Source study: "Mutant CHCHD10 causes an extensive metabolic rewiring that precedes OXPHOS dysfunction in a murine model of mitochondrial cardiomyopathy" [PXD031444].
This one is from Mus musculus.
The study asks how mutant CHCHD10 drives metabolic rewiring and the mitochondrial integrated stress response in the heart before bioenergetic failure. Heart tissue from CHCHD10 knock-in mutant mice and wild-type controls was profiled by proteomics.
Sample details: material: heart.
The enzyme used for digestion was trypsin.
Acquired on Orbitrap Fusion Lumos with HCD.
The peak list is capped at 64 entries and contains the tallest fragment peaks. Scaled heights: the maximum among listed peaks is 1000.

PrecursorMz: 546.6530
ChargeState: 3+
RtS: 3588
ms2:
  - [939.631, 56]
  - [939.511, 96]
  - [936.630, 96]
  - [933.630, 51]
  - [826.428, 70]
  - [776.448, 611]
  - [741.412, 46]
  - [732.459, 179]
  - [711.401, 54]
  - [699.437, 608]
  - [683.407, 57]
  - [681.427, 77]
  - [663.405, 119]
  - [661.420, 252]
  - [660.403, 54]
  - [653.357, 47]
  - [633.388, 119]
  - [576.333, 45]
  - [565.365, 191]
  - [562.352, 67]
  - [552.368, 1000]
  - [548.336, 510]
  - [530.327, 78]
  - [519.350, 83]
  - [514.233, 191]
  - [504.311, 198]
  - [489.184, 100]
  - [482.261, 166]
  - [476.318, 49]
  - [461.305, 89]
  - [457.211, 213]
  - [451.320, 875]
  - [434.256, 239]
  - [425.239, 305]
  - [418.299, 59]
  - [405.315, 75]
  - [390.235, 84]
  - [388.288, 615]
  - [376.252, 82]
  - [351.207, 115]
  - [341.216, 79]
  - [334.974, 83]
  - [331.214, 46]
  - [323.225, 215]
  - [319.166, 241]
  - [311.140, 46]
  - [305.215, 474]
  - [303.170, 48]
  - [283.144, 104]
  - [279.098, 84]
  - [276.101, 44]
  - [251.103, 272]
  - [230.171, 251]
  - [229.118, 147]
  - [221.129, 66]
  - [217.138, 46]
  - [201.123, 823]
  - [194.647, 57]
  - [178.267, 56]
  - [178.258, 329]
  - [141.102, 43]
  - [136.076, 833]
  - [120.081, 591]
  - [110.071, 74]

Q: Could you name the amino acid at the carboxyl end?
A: Lysine (K).

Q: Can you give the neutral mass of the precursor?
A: 1636.937 Da, which is the difference m/z − 1.00728 multiplied by 3.

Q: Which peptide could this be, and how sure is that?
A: DLK[+304.2071]DYFTK[+304.2071] (confident, 99%)

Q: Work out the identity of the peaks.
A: 451.320 = y(1), 552.368 = y(2), 699.437 = y(3), 229.118 = b(2), 661.420 = b(3), 331.214 = b(3)^2, 776.448 = b(4), 939.511 = b(5), 681.427 = y(3)-H2O, 341.216 = y(3)-H2O^2, 201.123 = a(2), 251.103 = internal-DY-CO, 279.098 = internal-DY, 283.144 = internal-YF-CO, 311.140 = internal-YF, 548.336 = internal-K[+304.2071]D, 711.401 = internal-K[+304.2071]DY, 120.081 = F immonium, 136.076 = Y immonium, 305.215 = cleaved tag

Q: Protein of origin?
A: Heterogeneous nuclear ribonucleoprotein A/B (Hnrnpab, Q99020), residues 90 to 97.